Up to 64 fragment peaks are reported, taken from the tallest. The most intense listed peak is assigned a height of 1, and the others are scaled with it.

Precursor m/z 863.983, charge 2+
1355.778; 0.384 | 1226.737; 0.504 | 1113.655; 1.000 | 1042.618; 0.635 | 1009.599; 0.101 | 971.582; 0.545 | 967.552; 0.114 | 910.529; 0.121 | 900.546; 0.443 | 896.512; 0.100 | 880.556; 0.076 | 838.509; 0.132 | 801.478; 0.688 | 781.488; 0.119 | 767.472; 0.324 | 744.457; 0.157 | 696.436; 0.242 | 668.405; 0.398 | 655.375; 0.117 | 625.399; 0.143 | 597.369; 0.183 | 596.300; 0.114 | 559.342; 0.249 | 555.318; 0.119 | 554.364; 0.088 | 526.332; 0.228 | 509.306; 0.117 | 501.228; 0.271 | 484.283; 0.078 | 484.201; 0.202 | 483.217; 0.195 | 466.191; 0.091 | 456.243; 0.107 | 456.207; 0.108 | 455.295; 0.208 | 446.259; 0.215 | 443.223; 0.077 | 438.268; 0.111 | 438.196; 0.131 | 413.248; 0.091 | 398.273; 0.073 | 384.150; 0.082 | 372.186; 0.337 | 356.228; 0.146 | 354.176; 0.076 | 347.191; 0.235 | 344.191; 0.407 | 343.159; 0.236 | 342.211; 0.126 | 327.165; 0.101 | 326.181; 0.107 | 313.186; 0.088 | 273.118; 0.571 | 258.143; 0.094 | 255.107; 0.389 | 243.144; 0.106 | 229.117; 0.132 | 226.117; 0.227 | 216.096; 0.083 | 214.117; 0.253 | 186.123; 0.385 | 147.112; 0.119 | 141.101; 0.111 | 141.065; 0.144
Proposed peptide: GTNVEIAAAVGK[Carbamidomethyl]LVAEK
How sure: highly likely
Modified residues: carbamidomethylation on K12
Chemical formula: C75H131N21O25
Calculated monoisotopic mass: 1725.9625 Da
Explained intensity: 72%
Backbone bonds with an ion: 13 of 16
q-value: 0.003
Measured neutral mass: 1725.951 Da
Peak assignments:
1355.778; 0.384 (y13+) | 1226.737; 0.504 (y12+) | 1113.655; 1.000 (y11+) | 1042.618; 0.635 (y10+) | 1009.599; 0.101 (?) | 971.582; 0.545 (y9+) | 967.552; 0.114 (?) | 910.529; 0.121 (?) | 900.546; 0.443 (y8+) | 896.512; 0.100 (?) | 880.556; 0.076 (?) | 838.509; 0.132 (?) | 801.478; 0.688 (y7+) | 781.488; 0.119 (?) | 767.472; 0.324 (?) | 744.457; 0.157 (y6+) | 696.436; 0.242 (?) | 668.405; 0.398 (?) | 655.375; 0.117 (?) | 625.399; 0.143 (?) | 597.369; 0.183 (?) | 596.300; 0.114 (b6-H2O+) | 559.342; 0.249 (y5+) | 555.318; 0.119 (?) | 554.364; 0.088 (?) | 526.332; 0.228 (?) | 509.306; 0.117 (?) | 501.228; 0.271 (b5+) | 484.283; 0.078 (?) | 484.201; 0.202 (b5-NH3+) | 483.217; 0.195 (b5-H2O+) | 466.191; 0.091 (?) | 456.243; 0.107 (int NVEI) | 456.207; 0.108 (?) | 455.295; 0.208 (int VGK[Carbamidomethyl]L) | 446.259; 0.215 (y4+) | 443.223; 0.077 (?) | 438.268; 0.111 (?) | 438.196; 0.131 (?) | 413.248; 0.091 (int AVGK[Carbamidomethyl]) | 398.273; 0.073 (int K[Carbamidomethyl]LV) | 384.150; 0.082 (?) | 372.186; 0.337 (b4+) | 356.228; 0.146 (int GK[Carbamidomethyl]L) | 354.176; 0.076 (b4-H2O+) | 347.191; 0.235 (y3+) | 344.191; 0.407 (a4+) | 343.159; 0.236 (int NVE) | 342.211; 0.126 (int VGK[Carbamidomethyl]) | 327.165; 0.101 (?) | 326.181; 0.107 (?) | 313.186; 0.088 (int AAAV) | 273.118; 0.571 (b3+) | 258.143; 0.094 (y2-H2O+) | 255.107; 0.389 (b3-H2O+) | 243.144; 0.106 (int GK[Carbamidomethyl]) | 229.117; 0.132 (int VE) | 226.117; 0.227 (?) | 216.096; 0.083 (int TN) | 214.117; 0.253 (int NV) | 186.123; 0.385 (int NV-CO) | 147.112; 0.119 (y1+) | 141.101; 0.111 (?) | 141.065; 0.144 (b2-H2O+)

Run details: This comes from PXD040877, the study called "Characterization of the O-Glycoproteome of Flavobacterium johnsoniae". Material from Flavobacterium johnsoniae UW101 was analysed. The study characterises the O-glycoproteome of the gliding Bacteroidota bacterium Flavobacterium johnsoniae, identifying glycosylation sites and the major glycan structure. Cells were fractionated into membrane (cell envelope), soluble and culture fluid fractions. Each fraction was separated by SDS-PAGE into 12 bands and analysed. Experimental condition: strain: UW101; material: soluble fraction; extract: SDS-PAGE gel bands, trypsin digest. Proteolytic enzyme: trypsin. The instrument used was Orbitrap Fusion Lumos.